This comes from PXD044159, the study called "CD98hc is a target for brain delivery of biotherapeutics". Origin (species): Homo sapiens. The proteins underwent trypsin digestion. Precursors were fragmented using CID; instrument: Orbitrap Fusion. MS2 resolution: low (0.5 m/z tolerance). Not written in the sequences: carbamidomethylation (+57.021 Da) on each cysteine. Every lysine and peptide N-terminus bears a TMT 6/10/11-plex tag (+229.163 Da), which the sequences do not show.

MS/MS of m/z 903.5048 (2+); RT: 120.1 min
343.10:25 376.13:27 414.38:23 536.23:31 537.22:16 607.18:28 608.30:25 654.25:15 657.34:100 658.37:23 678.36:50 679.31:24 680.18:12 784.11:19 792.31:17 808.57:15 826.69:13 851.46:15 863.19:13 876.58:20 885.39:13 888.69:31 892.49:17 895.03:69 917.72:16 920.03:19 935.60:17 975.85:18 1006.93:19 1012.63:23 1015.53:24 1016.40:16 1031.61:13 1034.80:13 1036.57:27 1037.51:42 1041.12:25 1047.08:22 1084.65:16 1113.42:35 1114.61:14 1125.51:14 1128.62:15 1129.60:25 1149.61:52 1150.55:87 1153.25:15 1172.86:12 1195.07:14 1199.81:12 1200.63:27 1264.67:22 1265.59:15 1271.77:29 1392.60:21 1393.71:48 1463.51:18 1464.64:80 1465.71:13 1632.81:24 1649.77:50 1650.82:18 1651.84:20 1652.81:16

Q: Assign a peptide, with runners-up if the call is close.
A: IAGADINMLAACK 0.99

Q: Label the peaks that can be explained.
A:
mz,ion
343.10,b1
376.13,y1
414.38,b2
536.23,y2
607.18,y3
657.34,b5
658.37,b5 M+1
678.36,y4
679.31,y4 M+1
1015.53,b8
1016.40,b8 M+1
1036.57,y7
1128.62,b9
1149.61,y8
1264.67,y9
1265.59,y9 M+1
1392.60,y11

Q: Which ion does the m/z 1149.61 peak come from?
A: m/z 1149.61 is due to y8, that is, the last 8 residues (INMLAACK), charge 1+.